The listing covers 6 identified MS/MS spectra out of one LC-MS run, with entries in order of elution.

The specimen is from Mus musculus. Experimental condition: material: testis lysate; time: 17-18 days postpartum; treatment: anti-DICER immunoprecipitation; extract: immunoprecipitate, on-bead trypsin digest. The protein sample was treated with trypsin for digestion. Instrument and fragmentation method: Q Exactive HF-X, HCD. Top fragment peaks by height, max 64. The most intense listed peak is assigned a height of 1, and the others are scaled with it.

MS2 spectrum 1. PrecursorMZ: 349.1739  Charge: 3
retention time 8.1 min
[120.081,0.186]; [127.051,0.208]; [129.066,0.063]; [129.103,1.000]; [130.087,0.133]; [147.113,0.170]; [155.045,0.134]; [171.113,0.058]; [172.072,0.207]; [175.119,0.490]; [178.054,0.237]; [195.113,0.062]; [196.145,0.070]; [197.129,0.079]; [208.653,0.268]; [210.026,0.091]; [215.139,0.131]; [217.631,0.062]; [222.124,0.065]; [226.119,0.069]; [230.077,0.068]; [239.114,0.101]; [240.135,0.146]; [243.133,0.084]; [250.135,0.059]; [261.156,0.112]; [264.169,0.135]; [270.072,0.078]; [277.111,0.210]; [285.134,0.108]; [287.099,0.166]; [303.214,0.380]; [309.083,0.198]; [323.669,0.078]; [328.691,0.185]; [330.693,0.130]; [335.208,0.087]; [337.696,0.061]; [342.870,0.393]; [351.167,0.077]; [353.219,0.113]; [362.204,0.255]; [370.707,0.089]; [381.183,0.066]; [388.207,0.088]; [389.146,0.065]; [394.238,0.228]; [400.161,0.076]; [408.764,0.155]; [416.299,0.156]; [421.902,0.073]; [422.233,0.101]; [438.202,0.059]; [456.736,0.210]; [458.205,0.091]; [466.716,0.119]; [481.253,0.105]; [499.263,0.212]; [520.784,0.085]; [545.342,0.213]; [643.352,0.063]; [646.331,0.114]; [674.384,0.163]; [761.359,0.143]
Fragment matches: 147.113: y1, 261.156: y2, 362.204: y3, 499.263: y4, 250.135: y4²⁺, 646.331: y5, 323.669: y5²⁺, 761.359: y6, 381.183: y6²⁺, 438.202: y7²⁺, 466.716: y8²⁺, 171.113: b2, 129.103: y1-H2O, 130.087: y1-NH3, 481.253: y4-H2O, 458.205: y8-NH3²⁺, 287.099: int GND, 400.161: int DFH, 120.081: imm F
Leading candidate: LGNDFHTNK
Est. probability: 0.99
Other candidates: none close
Modified residues: none
Backbone bonds with an ion: 8 of 8
Species: Mus musculus

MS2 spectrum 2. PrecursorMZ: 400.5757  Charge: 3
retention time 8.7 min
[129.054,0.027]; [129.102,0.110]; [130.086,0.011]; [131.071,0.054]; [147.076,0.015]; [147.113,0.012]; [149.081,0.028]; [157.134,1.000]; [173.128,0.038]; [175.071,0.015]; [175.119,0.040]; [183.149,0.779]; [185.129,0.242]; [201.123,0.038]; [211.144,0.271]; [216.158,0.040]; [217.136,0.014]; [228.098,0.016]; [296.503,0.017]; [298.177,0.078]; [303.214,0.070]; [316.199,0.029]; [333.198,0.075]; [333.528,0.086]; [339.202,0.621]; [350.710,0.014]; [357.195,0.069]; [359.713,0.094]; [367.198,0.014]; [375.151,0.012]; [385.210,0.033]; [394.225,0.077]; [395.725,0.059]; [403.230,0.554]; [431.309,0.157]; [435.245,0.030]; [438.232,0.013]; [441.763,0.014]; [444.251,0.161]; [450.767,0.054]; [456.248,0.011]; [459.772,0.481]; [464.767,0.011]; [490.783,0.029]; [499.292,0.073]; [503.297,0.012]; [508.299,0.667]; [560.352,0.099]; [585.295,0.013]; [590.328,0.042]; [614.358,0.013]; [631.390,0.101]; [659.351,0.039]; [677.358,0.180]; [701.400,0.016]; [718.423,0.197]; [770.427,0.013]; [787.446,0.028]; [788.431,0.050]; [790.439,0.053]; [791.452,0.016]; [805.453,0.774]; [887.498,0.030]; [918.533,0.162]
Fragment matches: 147.113: y1, 303.214: y2, 431.309: y3, 216.158: y3²⁺, 560.352: y4, 631.390: y5, 316.199: y5²⁺, 718.423: y6, 359.713: y6²⁺, 805.453: y7, 403.230: y7²⁺, 918.533: y8, 459.772: y8²⁺, 508.299: y9²⁺, 339.202: y9³⁺, 185.129: b2, 129.102: y1-H2O, 130.086: y1-NH3, 614.358: y5-NH3, 701.400: y6-NH3, 350.710: y6-H2O²⁺, 787.446: y7-H2O, 788.431: y7-NH3, 394.225: y7-H2O²⁺, 450.767: y8-H2O²⁺, 499.292: y9-H2O²⁺, 157.134: a2, 147.076: int SS-CO, 173.128: int LS-CO, 175.071: int SS, 183.149: int LP-CO, 201.123: int LS, 211.144: int LP, 298.177: int PLS, 375.151: int SSAE, 385.210: int PLSS, 456.248: int PLSSA
Leading candidate: ALPLSSAEKRK
Est. probability: 0.99
Other candidates: none close
Modified residues: none
Backbone bonds with an ion: 9 of 10
Species: Mus musculus

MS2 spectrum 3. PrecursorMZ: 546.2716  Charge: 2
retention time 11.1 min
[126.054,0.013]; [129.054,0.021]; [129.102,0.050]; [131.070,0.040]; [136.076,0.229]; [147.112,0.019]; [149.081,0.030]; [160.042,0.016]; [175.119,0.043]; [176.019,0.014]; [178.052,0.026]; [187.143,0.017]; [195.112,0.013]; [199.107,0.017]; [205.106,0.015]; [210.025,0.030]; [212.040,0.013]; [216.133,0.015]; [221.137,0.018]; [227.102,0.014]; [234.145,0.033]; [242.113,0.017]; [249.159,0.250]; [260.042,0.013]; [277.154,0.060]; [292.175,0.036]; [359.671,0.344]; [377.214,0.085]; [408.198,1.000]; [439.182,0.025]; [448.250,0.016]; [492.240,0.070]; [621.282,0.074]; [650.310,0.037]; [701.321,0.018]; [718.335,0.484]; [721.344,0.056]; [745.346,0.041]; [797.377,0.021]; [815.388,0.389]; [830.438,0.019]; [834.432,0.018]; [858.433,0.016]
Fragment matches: 175.119: y1, 377.214: y3, 492.240: y4, 621.282: y5, 718.335: y6, 359.671: y6²⁺, 815.388: y7, 408.198: y7²⁺, 277.154: b2, 797.377: y7-H2O, 249.159: a2, 195.112: int PP, 199.107: int PE-CO, 227.102: int PE, 439.182: int PPED, 136.076: imm Y
Leading candidate: LYPPEDTTR
Est. probability: 0.99
Other candidates: none close
Modified residues: none
Backbone bonds with an ion: 6 of 8
Species: Mus musculus

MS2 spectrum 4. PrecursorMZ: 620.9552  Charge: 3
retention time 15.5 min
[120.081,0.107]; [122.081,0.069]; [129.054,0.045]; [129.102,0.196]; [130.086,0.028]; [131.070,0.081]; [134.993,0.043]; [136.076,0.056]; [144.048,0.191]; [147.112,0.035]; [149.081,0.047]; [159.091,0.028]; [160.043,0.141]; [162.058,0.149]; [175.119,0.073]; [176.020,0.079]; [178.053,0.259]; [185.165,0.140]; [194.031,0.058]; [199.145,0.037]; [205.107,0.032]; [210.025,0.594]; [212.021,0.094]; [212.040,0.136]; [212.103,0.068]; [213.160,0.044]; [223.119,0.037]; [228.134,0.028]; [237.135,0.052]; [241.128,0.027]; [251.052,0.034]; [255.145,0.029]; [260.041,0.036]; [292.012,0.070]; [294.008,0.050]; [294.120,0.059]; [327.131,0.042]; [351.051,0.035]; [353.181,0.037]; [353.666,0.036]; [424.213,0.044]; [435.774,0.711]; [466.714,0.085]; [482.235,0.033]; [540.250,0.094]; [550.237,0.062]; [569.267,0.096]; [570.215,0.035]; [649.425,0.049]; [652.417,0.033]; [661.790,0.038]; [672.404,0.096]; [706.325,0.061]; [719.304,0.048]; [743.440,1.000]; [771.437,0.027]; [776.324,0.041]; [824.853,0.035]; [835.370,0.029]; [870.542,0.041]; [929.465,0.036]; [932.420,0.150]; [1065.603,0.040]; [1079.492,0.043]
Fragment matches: 175.119: y1, 482.235: y4, 569.267: y5, 706.325: y6, 353.666: y6²⁺, 835.370: y7, 932.420: y8, 466.714: y8²⁺, 1079.492: y9, 540.250: y9²⁺, 661.790: y12²⁺, 719.304: y13²⁺, 776.324: y14²⁺, 824.853: y15²⁺, 550.237: y15³⁺, 213.160: b2, 185.165: a2, 120.081: imm F, 136.076: imm Y
Leading candidate: LVPNDGADFPEHSSYGR
Est. probability: 0.99
Other candidates: none close
Modified residues: none
Backbone bonds with an ion: 11 of 16
Species: Mus musculus

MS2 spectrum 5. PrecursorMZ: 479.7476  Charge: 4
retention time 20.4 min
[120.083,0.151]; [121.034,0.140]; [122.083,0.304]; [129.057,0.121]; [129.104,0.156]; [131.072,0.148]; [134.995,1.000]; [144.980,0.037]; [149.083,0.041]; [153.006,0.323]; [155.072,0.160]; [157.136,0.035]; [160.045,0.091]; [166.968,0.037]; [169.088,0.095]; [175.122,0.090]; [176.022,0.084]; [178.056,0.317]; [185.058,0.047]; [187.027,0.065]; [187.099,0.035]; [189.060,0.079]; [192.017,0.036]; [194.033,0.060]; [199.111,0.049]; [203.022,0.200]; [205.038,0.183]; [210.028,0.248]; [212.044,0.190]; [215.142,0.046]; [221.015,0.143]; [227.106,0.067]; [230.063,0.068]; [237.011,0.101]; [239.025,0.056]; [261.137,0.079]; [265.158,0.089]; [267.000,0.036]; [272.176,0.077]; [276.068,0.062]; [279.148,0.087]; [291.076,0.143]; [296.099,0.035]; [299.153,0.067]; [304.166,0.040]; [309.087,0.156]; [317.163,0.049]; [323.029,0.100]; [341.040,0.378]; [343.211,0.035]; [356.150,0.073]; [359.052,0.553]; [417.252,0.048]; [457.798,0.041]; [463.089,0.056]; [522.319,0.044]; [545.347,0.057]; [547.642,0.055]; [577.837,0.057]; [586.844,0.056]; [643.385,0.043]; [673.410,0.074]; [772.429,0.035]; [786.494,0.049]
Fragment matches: 175.122: y1, 304.166: y2, 417.252: y3, 545.347: y4, 673.410: y5, 786.494: y6, 457.798: y7²⁺, 522.319: y8²⁺, 586.844: y9²⁺, 643.385: y10²⁺, 772.429: y12²⁺, 547.642: y13³⁺, 276.068: b2, 577.837: y9-H2O²⁺
Leading candidate: C[Carbamidomethyl]DPEELEEKIQKLER
Est. probability: 0.90
Other candidates: none close
Modified residues: carbamidomethylation on C1
Backbone bonds with an ion: 12 of 14
Species: Mus musculus

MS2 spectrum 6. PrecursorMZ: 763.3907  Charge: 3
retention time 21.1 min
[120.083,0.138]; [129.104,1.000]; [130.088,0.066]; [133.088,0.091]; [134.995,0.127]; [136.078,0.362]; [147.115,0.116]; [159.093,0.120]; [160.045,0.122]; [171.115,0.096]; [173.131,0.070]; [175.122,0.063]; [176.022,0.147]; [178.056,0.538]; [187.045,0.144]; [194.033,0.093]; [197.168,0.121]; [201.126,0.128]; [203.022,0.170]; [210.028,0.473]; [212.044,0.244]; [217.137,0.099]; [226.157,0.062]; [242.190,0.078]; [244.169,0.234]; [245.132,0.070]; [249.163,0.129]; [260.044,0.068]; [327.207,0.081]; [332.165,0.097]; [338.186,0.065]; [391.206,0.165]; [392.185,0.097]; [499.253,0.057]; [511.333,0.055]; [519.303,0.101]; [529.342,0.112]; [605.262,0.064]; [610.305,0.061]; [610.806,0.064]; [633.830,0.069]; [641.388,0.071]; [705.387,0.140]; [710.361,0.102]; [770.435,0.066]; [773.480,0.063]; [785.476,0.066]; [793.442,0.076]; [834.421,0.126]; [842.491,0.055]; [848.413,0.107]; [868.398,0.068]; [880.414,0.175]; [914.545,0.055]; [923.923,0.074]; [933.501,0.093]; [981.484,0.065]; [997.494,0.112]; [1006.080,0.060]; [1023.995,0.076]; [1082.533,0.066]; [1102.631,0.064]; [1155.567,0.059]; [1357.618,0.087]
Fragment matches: 147.115: y1, 244.169: y2, 391.206: y3, 519.303: y4, 705.387: y5, 834.421: y6, 997.494: y7, 499.253: y7²⁺, 1155.567: y9, 1357.618: y11, 880.414: y15²⁺, 923.923: y16²⁺, 1023.995: y18²⁺, 242.190: b2, 529.342: b5, 129.104: y1-H2O, 130.088: y1-NH3, 226.157: y2-H2O, 327.207: y3-CH4SO, 641.388: y5-CH4SO, 770.435: y6-CH4SO, 933.501: y7-CH4SO, 848.413: y15-CH4SO²⁺, 511.333: b5-H2O, 842.491: b8-H2O, 332.165: int SPF, 605.262: int PFSASD, 120.083: imm F, 136.078: imm Y, 159.093: imm W
Leading candidate: KISLSPFSASDSAYEWKM[Oxidation]PK
Est. probability: 0.90
Other candidates: none close
Modified residues: oxidation on M18
Backbone bonds with an ion: 12 of 19
Species: Mus musculus